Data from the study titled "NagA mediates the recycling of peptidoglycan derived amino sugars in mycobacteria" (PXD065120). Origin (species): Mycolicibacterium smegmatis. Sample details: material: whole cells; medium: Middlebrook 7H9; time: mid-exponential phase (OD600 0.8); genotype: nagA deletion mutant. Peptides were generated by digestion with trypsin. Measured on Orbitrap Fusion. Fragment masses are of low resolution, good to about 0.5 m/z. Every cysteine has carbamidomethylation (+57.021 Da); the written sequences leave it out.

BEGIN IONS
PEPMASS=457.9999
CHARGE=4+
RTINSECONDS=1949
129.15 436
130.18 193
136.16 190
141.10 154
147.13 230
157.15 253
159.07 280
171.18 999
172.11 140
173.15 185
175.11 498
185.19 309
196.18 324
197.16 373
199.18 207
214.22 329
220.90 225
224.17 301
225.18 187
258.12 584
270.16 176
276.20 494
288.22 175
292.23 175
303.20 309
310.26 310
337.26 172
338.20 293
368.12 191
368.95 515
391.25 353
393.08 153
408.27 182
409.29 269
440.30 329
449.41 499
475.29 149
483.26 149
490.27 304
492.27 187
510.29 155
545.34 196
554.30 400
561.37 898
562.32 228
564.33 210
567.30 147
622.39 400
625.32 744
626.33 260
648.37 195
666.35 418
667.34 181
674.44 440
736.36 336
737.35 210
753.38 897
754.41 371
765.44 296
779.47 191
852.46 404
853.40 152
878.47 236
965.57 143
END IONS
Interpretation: VVGDHTVGVLVQANHGAR (99%)
Modified residues: none
Chemical formula: C78H129N27O24
Mass error: +0.1 ppm
Share of listed intensity explained: 38%
Cleavages seen: 11 of 17
From protein: D-aminopeptidase (MSMEG_2092, A0QU64)
Protein positions: 189-206
Labelled peaks: {"y1": 175.11, "y3": 303.20, "y4": 440.30, "y5": 554.30, "y6": 625.32, "y7": 753.38, "y8": 852.46, "y9": 965.57, "y9++": 483.26, "y11++": 561.37, "b2": 199.18, "b8": 765.44, "y1-H2O": 157.15, "b5-H2O": 490.27, "a2": 171.18, "y6 iso1": 626.33, "y7 iso1": 754.41, "y8 iso1": 853.40}